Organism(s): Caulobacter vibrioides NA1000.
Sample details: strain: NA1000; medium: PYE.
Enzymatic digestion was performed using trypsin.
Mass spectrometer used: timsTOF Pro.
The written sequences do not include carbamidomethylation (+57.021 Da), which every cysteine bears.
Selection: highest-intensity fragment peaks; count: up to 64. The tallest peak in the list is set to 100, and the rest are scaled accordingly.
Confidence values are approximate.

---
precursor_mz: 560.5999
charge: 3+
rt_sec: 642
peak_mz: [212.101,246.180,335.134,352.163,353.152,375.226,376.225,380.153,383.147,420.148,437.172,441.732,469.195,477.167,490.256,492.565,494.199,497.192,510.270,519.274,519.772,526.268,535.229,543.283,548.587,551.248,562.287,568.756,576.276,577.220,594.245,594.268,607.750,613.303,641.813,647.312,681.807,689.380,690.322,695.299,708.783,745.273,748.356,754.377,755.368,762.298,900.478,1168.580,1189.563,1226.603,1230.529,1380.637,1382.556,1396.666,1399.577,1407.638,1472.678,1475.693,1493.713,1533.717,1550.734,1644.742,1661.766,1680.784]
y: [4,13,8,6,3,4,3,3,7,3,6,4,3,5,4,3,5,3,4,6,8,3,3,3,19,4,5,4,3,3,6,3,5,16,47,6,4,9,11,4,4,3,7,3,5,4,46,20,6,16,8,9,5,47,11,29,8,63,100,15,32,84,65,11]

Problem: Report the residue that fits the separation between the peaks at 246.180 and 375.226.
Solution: Delta = 129.046; match: glutamate (E) (residue mass 129.043).

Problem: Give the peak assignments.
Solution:
ion	m/z
y(2) +VK	246.180
y(3) +E	375.226
y(4) +D	490.256
y(6) +KA	689.380
y(8) +PN	900.478
y(9)^2 +H	519.274
y(10) +M	1168.580
y(11)^2 +G	613.303
y(12)^2 +G	641.813
y(13) +N	1396.666
y(14) +P	1493.713
y(15) +G	1550.734
y(5)-H2O	543.283
y(8)-H2O^2	441.732
y(9)-H2O^2	510.270
y(10)-NH3^2	576.276
y(13)-NH3^2	690.322
y(14)-H2O	1475.693
y(15)-NH3	1533.717
b(4)-H2O	380.153
b(5)-H2O	437.172
b(6)-H2O	494.199
b(8)-H2O	762.298
b(11)-H2O^2	551.248
internal PN	212.101
internal GGMH	383.147
internal PNGGMH	594.245

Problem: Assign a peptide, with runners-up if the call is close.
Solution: EGPNGGMHPNKADEVK
Estimated probability: 99%

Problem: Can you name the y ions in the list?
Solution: y2, y3, y4, y6, y8, y9, y10, y11, y12, y13, y14 and y15.

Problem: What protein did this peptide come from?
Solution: Peptidyl-prolyl cis-trans isomerase (CCNA_03751, A0A0H3CFU0), residues 65 to 80.